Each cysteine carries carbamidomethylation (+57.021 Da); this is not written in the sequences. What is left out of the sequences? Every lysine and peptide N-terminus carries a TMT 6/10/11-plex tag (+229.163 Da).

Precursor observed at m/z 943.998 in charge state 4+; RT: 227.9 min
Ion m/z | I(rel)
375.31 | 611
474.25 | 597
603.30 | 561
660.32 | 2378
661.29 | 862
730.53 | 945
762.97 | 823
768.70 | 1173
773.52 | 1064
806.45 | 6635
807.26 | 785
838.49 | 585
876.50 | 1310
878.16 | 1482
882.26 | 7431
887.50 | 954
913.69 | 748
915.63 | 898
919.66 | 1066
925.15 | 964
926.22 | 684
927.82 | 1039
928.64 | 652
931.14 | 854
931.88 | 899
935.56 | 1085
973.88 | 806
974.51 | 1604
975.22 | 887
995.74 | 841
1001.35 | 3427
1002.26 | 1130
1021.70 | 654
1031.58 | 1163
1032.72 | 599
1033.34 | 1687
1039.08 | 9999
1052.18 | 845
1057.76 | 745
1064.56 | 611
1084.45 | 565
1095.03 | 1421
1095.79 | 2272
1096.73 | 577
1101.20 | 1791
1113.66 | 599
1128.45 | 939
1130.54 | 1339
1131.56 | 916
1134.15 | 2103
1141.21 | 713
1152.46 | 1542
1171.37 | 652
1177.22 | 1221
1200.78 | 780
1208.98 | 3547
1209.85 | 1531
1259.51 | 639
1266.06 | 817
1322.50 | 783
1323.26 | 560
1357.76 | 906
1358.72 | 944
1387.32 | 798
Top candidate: TLQTLEIDLDSMKNQNINLENNLGEVEAR
Conf.: 99%
Competing matches: none found
Formula: C154[13C]8H272N42[15N]2O56S
Calculated mass: 3771.9719 Da
Intensity explained: 29%
Bonds covered: 14 of 28
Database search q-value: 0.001
Protein: Keratin, type I cytoskeletal 18 (Krt18, Q5BJY9)
Residues: 295-323
Species: Rattus norvegicus
Observed mass: 3771.963 Da
Fragment assignments: 375.31 (y3), 474.25 (y4), 603.30 (y5), 660.32 (y6), 661.29 (y6 isotope), 773.52 (y7), 887.50 (y8), 915.63 (b6), 1001.35 (y9), 1002.26 (y9 isotope), 1095.03 (b15++), 1113.66 (y10-NH3), 1130.54 (y10), 1131.56 (y10 isotope), 1152.46 (b16++), 1208.98 (b17++), 1259.51 (y20++), 1266.06 (b18++), 1322.50 (b19++), 1357.76 (y12), 1358.72 (y12 isotope)

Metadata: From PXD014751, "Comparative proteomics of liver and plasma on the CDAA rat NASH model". Source organism: Rattus norvegicus. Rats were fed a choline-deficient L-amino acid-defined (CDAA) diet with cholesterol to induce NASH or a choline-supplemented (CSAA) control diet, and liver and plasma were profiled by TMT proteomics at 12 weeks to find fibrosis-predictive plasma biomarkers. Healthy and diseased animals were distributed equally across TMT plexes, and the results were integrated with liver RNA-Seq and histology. Sample conditions: strain: Han Wistar (RjHan:WI); time: 12 weeks on diet; diet: CDAA and CSAA animals mixed in one TMT plex. Proteolysis was carried out with trypsin. Acquisition: CID on Orbitrap Fusion Lumos. Fragment tolerance: 0.5 m/z.